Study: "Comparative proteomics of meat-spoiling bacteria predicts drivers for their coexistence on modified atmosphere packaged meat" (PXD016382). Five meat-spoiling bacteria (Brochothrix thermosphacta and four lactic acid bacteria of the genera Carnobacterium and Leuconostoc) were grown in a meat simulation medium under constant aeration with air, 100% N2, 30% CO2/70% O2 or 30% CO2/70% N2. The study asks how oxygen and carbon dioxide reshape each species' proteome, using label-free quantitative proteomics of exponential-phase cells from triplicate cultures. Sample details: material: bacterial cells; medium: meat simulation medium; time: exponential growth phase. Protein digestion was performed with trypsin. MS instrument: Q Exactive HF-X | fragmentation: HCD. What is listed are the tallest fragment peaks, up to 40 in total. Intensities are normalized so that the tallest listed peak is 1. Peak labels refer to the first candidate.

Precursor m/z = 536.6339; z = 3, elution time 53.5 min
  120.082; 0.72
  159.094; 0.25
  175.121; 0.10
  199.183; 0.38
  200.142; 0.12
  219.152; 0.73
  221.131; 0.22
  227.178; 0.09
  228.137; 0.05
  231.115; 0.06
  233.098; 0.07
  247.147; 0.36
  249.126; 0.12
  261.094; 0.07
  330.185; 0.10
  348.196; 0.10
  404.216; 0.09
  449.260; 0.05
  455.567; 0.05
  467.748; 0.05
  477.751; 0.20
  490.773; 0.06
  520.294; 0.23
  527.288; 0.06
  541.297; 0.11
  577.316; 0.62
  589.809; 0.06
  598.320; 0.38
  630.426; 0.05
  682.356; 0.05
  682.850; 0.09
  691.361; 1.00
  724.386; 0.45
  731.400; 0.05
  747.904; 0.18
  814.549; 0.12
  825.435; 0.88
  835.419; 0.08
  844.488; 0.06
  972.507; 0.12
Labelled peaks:
ion	m/z
imm F	120.082
imm W	159.094
y1	175.121
a2	199.183
internal-FT-CO	221.131
b2	227.178
internal-FT-H2O	231.115
internal-FT	249.126
y8(2+)	490.773
y9(2+)	541.297
y10-NH3(2+)	589.809
y10(2+)	598.320
y11-H2O(2+)	682.356
y11-NH3(2+)	682.850
y11(2+)	691.361
y12(2+)	747.904
Best hit: LLWNTSSLFTNRR (confidence 0.99)
Mods: none; Calculated mass: 1606.8580 Da; Intensity explained: 45%; Cleavages seen: 6 of 12; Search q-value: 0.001; Protein: Xylose isomerase (xylA, A0AB35FZT3); Position in protein: 139-151; Taxon: Leuconostoc gelidum; Measured neutral mass: 1606.880 Da
Probably co-isolated: VFTFGPTFR/2 at m/z 536.29, with b2 247.147, b3 348.196, y4 520.294, y5 577.316, y6 724.386, y7 825.435, y8 972.507